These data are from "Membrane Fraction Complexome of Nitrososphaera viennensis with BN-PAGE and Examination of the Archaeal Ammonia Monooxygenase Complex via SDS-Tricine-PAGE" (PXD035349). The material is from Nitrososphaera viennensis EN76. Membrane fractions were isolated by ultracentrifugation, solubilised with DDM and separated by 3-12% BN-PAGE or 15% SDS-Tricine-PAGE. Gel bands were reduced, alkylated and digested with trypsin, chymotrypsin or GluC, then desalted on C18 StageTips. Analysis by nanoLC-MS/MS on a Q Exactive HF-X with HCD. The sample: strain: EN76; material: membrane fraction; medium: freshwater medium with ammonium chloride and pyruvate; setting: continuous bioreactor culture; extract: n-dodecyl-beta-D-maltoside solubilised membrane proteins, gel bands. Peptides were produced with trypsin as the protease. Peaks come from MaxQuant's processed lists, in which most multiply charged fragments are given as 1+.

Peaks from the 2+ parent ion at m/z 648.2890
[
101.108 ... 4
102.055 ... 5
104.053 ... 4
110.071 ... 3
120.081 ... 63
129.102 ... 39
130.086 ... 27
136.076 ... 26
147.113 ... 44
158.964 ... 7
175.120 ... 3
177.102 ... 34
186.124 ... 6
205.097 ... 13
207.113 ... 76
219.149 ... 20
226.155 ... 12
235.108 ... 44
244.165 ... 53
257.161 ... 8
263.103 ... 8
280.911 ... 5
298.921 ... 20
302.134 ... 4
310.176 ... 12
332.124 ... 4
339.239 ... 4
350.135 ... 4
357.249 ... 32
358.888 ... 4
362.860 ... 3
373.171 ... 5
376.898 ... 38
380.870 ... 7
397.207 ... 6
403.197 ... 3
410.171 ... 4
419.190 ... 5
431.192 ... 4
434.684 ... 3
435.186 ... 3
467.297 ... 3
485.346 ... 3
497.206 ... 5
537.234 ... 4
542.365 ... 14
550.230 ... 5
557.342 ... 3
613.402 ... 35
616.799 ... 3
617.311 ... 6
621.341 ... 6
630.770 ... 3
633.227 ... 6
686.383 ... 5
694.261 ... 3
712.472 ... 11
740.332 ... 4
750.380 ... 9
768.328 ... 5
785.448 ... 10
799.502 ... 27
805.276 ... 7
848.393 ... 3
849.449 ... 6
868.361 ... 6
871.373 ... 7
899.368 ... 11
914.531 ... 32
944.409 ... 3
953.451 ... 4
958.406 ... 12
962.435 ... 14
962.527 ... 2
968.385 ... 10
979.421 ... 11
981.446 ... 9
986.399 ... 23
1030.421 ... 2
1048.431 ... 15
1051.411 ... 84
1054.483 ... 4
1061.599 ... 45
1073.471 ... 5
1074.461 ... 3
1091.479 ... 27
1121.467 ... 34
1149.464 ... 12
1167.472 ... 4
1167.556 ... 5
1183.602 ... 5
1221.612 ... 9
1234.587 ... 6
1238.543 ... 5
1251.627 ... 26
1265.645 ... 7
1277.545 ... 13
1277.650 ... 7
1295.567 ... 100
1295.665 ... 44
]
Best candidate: unknown
Precursor neutral mass: 1294.563 Da